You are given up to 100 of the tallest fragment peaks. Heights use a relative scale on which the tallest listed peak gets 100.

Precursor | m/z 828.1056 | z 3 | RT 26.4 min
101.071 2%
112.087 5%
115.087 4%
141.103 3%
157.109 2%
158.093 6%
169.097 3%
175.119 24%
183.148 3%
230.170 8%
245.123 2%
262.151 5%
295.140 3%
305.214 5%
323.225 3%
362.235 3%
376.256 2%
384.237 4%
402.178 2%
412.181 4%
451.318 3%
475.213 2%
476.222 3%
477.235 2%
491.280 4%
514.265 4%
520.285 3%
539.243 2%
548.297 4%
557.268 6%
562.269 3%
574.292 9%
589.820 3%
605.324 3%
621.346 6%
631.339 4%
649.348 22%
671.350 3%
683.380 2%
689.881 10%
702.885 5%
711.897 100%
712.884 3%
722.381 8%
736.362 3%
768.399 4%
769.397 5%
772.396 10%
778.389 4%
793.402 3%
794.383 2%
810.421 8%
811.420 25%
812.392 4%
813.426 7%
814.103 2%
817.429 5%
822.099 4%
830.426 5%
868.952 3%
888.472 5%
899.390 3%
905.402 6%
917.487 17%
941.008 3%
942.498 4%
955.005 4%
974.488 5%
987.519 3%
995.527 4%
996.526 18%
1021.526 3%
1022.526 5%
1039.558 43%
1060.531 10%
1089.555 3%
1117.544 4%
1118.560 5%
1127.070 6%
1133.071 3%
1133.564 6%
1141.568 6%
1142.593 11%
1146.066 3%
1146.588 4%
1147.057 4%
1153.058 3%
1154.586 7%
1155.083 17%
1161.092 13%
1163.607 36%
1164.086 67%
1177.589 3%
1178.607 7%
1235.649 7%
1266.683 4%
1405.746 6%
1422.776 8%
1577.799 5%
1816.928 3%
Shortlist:
1. (tmtpro)-GEGTPAAGDGLGRPLGPTPSQSR: high
Modifications: a TMTpro tag on the N-terminus | Chemical formula: C98[13C]7H173N31[15N]2O36 | Monoisotopic mass: 2481.2897 Da | Error: +2.1 ppm | Matched intensity: 62% | Order not shown by the fragments: L11-R13, L15-G16, P17-T18, S20-Q21
Assigned peaks: 175.119 = y1, 262.151 = y2, 477.235 = y4, 574.292 = y5, 772.396 = y7, 942.498 = y9, 1039.558 = y10, 520.285 = y10^2, 683.380 = y13^2, 1422.776 = y14, 711.897 = y14^2, 769.397 = y15^2, 868.952 = y18^2, 917.487 = y19^2, 996.526 = y21^2, 362.235 = b1, 491.280 = b2, 548.297 = b3, 649.348 = b4, 817.429 = b6, 888.472 = b7, 1060.531 = b9, 1117.544 = b10, 722.381 = b13^2, 955.005 = b18^2, 1154.586 = b22^2, 157.109 = y1-H2O, 158.093 = y1-NH3, 245.123 = y2-NH3, 557.268 = y5-NH3, 811.420 = y8-H2O, 812.392 = y8-NH3, 1021.526 = y10-H2O, 1022.526 = y10-NH3, 1178.607 = y11-NH3, 589.820 = y11-NH3^2, 1235.649 = y12-NH3, 1405.746 = y14-NH3, 702.885 = y14-H2O^2, 1577.799 = y16-NH3, 1816.928 = y19-NH3, 987.519 = y21-H2O^2, 631.339 = b4-H2O, 1146.066 = b22-NH3^2, 1089.555 = a10, 822.099 = prec-H2O^3, 141.103 = internal-PA-CO, 169.097 = internal-PA, 384.237 = internal-GLGR, 412.181 = internal-PAAGD, 101.071 = Q immonium, 112.087 = R-NH3 immonium, 305.214 = cleaved tag, 1155.083 = b22^2+i

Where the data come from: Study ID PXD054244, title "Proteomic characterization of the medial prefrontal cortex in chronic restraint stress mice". Sample from Mus musculus. Sample conditions: material: medial prefrontal cortex. Proteins were proteolysed with trypsin. Instrument of acquisition: Orbitrap Fusion Lumos.